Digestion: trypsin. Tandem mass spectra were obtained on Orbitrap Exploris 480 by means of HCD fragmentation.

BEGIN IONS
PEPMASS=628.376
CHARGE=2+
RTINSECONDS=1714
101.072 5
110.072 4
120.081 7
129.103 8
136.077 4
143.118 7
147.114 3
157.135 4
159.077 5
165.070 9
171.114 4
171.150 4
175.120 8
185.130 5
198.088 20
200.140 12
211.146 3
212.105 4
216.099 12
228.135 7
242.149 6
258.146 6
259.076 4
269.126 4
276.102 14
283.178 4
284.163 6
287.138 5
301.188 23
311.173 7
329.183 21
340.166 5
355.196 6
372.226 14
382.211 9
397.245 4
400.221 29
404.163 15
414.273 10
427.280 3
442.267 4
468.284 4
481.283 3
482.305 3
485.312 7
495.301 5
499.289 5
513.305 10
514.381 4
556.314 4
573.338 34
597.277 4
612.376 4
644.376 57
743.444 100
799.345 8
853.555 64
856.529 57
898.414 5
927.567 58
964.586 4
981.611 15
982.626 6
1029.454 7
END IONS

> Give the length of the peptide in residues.
The peptide has 13 residues.

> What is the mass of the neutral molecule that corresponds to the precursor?
M = (m/z − 1.00728) × 2 = 1254.737 Da.

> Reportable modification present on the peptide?
Negative.

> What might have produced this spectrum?
  ASGLAIVAPITSR, probability 0.99

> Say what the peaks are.
y1 +R (175.120), y5 (573.338), y6 +A (644.376), y7 +V (743.444), y7 2+ (372.226), y8 +I (856.529), y9 +A (927.567), b2 +AS (159.077), b3 +G (216.099), b4 +L (329.183), b5 +A (400.221), b6 +I (513.305), b7 +V (612.376), y5-NH3 (556.314), b3-H2O (198.088), b4-H2O (311.173), b5-H2O (382.211), a4 (301.188), a6 (485.312), internal GL-CO (143.118), internal LA-CO (157.135), internal GL (171.114), internal LA (185.130), internal PI (211.146), internal GLA (242.149), internal SGL (258.146)

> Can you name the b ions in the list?
b2, b3, b4, b5, b6 and b7.

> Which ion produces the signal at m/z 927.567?
The identity of the m/z 927.567 peak is y9: the last 9 residues (AIVAPITSR), charge 1+.